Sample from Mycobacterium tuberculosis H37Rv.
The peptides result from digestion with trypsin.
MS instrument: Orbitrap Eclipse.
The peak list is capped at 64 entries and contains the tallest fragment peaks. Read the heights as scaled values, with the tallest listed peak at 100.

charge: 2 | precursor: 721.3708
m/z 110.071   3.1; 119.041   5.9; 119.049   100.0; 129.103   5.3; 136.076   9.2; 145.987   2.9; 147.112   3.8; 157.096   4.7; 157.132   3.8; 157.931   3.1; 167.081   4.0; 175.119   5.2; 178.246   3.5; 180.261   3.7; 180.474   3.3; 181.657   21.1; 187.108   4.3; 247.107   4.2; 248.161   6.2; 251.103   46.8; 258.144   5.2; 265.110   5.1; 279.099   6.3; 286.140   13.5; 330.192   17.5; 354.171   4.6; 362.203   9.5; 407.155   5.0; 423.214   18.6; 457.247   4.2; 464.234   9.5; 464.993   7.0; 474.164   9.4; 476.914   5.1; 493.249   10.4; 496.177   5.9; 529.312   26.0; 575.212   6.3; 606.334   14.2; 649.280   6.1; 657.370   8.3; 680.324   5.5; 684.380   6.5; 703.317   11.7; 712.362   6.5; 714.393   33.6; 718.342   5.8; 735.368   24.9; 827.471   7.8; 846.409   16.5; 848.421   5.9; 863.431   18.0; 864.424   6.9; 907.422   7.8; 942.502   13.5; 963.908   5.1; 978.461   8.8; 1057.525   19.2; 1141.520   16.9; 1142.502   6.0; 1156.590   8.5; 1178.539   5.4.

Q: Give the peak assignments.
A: 175.119 = y1; 529.312 = y5; 657.370 = y6; 714.393 = y7; 827.471 = y8; 942.502 = y9; 1057.525 = y10; 1156.590 = y11; 157.096 = b2; 286.140 = b3; 129.103 = a2; 258.144 = a3; 712.362 = p-H2O^2

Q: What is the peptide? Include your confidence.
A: VGEVDDIGQPASVR
Chance of being right: 99%
Other contenders: none found

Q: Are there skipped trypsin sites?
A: No missed cleavages.